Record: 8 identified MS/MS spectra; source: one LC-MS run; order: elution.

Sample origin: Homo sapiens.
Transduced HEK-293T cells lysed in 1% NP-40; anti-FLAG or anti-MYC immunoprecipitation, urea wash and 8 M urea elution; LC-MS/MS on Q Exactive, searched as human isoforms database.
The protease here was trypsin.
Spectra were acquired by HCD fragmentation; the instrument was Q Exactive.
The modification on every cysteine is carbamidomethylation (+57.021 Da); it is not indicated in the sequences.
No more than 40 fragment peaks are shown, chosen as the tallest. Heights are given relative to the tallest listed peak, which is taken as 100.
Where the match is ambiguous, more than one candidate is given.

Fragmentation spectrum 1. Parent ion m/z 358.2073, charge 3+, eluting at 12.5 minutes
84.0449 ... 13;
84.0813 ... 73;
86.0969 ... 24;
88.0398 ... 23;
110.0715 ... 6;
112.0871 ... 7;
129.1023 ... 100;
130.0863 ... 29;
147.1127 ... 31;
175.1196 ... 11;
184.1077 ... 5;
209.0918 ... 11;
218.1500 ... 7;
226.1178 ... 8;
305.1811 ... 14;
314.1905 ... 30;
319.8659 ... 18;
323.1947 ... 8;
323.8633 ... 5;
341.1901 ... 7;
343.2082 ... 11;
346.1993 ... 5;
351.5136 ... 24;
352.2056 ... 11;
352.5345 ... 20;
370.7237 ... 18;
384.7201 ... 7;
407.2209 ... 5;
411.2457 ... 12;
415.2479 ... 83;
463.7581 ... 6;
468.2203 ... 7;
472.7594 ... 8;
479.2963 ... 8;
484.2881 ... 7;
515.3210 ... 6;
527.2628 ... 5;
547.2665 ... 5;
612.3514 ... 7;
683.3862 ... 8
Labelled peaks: 84.0813 Imm-K-NH3, 86.0969 Imm-L/I, 88.0398 a1, 112.0871 Imm-R-NH3, 129.1023 y1-H2O, 130.0863 y1-NH3, 147.1127 y1, 218.1500 y2, 226.1178 b2-H2O, 305.1811 y3, 319.8659 y9(3+), 352.2056 parent-H2O(3+), 352.5345 parent-NH3(3+), 384.7201 b7(2+), 415.2479 y8(2+), 463.7581 b9(2+), 479.2963 y9(2+), 515.3210 y5
What it could be: {"DKSRAPISAK": "99%"}
Mass error: -3.3 ppm | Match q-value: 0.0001

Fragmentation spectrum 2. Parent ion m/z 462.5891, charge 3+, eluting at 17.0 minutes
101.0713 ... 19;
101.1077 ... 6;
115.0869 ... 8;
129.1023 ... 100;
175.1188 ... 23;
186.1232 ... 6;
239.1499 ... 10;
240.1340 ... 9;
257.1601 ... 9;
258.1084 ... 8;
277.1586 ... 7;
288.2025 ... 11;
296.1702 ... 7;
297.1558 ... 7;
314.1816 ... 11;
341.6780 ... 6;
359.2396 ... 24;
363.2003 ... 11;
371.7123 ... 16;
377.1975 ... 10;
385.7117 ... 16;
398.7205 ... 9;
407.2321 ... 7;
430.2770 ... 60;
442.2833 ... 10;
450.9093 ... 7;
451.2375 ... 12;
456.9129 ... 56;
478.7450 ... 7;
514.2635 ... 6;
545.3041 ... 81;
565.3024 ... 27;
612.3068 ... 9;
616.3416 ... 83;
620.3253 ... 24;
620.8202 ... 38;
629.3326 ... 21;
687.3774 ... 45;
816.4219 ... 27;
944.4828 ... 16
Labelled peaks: 101.0713 Imm-Q, 101.1077 a1, 175.1188 y1, 186.1232 int(GK), 239.1499 b2-H2O, 240.1340 b2-NH3, 257.1601 b2, 258.1084 int(QE), 277.1586 b5-NH3(2+), 288.2025 y2, 296.1702 b3-H2O, 297.1558 b3-NH3, 314.1816 b3, 341.6780 b6-NH3(2+), 359.2396 y3, 377.1975 b7-NH3(2+), 385.7117 b7(2+), 430.2770 y4, 442.2833 b4, 456.9129 parent-NH3(3+), 478.7450 b9(2+), 514.2635 b10(2+), 545.3041 y5, 565.3024 y11(2+), 616.3416 y6, 620.3253 y12-H2O(2+), 620.8202 y12-NH3(2+), 629.3326 y12(2+), 687.3774 y7, 816.4219 y8, 944.4828 y9
What it could be: {"KQGKQEAADAALR": "99%"}
Mass error: +2.3 ppm | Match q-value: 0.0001 | Protein's organism: Homo sapiens

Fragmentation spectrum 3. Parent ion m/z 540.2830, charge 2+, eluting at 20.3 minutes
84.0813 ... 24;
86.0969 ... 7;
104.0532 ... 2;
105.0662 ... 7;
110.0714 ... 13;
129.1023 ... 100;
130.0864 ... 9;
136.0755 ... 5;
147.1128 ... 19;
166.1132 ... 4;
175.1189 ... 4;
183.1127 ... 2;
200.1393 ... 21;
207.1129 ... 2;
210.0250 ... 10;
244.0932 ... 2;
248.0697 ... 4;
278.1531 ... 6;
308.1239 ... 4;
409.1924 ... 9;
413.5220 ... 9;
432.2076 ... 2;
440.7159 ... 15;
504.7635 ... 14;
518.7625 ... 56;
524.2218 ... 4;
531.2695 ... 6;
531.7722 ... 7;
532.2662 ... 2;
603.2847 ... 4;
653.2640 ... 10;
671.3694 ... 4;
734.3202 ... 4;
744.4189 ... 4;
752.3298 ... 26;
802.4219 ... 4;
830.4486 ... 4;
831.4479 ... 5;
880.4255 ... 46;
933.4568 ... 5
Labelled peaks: 84.0813 Imm-K-NH3, 104.0532 Imm-M, 129.1023 y1-H2O, 130.0864 y1-NH3, 147.1128 y1, 183.1127 b2-NH3, 200.1393 b2, 278.1531 y2, 409.1924 y3, 432.2076 y7-NH3(2+), 440.7159 y7(2+), 504.7635 y8(2+), 524.2218 y4, 531.7722 parent-NH3(2+), 653.2640 y5, 671.3694 b6, 734.3202 y6-H2O, 752.3298 y6, 802.4219 b7, 880.4255 y7, 933.4568 b8
What it could be: {"AKKVEDMMK": "99%"}
Mass error: -0.0 ppm | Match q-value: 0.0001 | Protein's organism: Homo sapiens

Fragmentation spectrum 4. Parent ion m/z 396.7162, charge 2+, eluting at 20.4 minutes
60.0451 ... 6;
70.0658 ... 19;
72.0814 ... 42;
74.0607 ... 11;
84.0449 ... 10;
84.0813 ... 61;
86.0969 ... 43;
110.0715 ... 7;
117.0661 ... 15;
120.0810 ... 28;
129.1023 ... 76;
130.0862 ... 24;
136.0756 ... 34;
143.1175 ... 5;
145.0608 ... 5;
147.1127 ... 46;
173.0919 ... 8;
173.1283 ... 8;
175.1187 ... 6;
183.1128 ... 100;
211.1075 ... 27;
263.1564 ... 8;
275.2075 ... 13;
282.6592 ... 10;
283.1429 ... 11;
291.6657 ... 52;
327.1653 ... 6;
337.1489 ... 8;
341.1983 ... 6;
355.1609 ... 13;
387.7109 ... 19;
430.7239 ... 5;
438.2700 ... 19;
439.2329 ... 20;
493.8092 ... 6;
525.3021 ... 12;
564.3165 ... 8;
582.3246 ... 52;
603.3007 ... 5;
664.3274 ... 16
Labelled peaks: 60.0451 Imm-S, 72.0814 Imm-V, 84.0449 a1, 84.0813 Imm-K-NH3, 117.0661 int(GS-CO), 129.1023 y1-H2O, 130.0862 y1-NH3, 136.0756 Imm-Y, 145.0608 int(GS), 147.1127 y1, 183.1128 a2, 211.1075 b2, 263.1564 y4(2+), 275.2075 y2, 282.6592 y5-H2O(2+), 291.6657 y5(2+), 327.1653 a4, 337.1489 b4-H2O, 341.1983 y6(2+), 355.1609 b4, 387.7109 parent-H2O(2+), 438.2700 y3, 525.3021 y4, 564.3165 y5-H2O, 582.3246 y5
What it could be: {"[-17.0265]-QVGSYKK": "99%"}
Mass error: +0.1 ppm | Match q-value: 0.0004 | Protein's organism: Homo sapiens

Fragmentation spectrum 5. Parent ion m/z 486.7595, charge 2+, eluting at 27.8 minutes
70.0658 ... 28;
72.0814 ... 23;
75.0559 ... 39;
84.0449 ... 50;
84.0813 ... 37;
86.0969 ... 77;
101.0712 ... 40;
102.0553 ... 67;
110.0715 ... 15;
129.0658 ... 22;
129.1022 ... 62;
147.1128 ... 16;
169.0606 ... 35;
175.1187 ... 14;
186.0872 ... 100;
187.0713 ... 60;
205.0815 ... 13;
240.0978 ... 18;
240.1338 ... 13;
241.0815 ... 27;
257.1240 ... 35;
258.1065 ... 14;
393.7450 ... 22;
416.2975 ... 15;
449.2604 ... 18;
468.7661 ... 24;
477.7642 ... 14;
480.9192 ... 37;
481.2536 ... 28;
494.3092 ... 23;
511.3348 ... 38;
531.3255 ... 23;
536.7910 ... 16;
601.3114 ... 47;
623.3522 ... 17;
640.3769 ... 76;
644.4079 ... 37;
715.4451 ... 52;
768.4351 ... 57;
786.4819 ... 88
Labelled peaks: 84.0449 Imm-E-H2O, 86.0969 Imm-L/I, 101.0712 a1, 102.0553 Imm-E, 187.0713 y2-H2O, 205.0815 y2, 494.3092 b4-NH3, 511.3348 b4, 623.3522 b5-NH3, 640.3769 b5, 768.4351 b6
What it could be: {"QRLLEQEG": "90%"}
Mass error: +0.9 ppm | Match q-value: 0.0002 | Protein's organism: Homo sapiens
Probable co-eluting peptide: GQAALDRLK (2+, m/z 486.28): 147.1128 y1, 186.0872 b2, 257.1240 b3, 416.2975 y3, 531.3255 y4, 644.4079 y5, 715.4451 y6, 786.4819 y7

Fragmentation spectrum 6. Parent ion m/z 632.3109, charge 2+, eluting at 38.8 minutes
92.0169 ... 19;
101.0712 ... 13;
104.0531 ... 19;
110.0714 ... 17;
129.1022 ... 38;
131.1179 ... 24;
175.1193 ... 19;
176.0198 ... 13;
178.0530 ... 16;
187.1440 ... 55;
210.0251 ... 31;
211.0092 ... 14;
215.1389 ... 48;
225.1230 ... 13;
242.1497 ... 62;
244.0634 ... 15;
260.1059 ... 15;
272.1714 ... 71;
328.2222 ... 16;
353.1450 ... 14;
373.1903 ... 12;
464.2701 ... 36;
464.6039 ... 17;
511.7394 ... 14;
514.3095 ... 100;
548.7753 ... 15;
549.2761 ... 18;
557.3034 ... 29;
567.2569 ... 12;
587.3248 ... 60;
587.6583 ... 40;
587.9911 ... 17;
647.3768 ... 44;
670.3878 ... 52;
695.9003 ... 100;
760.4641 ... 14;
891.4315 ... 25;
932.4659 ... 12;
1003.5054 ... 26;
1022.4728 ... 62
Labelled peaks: 101.0712 Imm-Q, 104.0531 Imm-M, 129.1022 y1-H2O, 225.1230 b2-NH3, 242.1497 b2, 373.1903 b3, 511.7394 y8(2+), 514.3095 y4, 567.2569 y9-NH3(2+), 891.4315 y7, 1022.4728 y8
What it could be: {"LQMFDDPRNK": "90%"}
Mass error: -0.4 ppm | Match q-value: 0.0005 | Protein's organism: Homo sapiens

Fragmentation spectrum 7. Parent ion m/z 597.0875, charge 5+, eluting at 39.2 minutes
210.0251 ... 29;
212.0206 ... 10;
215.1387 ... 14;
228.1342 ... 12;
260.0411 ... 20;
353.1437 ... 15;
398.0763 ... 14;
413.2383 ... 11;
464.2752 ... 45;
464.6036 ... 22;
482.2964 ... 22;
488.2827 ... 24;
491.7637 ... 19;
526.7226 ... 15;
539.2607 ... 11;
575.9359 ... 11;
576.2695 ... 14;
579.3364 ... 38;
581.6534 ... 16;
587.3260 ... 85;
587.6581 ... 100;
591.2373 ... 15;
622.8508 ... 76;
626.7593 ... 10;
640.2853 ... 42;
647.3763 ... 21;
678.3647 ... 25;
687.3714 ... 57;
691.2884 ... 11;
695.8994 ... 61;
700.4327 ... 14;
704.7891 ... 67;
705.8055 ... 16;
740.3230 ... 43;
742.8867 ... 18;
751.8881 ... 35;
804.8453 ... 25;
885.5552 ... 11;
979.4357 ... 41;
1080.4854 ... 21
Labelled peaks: 228.1342 b2, 413.2383 int(LVEA), 488.2827 y4, 539.2607 b10(2+), 579.3364 y11(2+), 622.8508 y12(2+), 640.2853 b12(2+), 678.3647 y13-H2O(2+), 687.3714 y13(2+), 700.4327 y6, 740.3230 b14(2+), 742.8867 y14-H2O(2+), 751.8881 y14(2+), 804.8453 b15(2+), 885.5552 y8
What it could be: {"LNPHRESDGASDEAEESGSQGKLVEALR": "90%"}
Mass error: -3.7 ppm | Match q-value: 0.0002 | Protein's organism: Homo sapiens

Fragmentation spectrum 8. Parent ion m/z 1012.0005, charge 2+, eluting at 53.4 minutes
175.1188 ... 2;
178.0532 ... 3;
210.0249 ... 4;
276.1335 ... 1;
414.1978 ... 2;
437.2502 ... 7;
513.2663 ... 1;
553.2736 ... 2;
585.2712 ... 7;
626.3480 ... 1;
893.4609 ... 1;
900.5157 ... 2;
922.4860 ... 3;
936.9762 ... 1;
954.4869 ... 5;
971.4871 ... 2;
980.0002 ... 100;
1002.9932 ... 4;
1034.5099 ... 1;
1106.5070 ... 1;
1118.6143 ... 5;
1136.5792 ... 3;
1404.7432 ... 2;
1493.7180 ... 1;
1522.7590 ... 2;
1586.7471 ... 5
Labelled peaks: 175.1188 y1, 414.1978 b4, 437.2502 y3, 513.2663 b5, 553.2736 y9-CH4SO(2+), 585.2712 y9(2+), 626.3480 b6, 893.4609 y7, 922.4860 y16-CH4SO(2+), 954.4869 y16(2+), 980.0002 parent-CH4SO(2+), 1002.9932 parent-H2O(2+), 1586.7471 b14
What it could be: {"DINAVLIDM[+15.9949]ERQGDVYR": "99%"}
Mass error: +1.2 ppm | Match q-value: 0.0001 | Protein's organism: Homo sapiens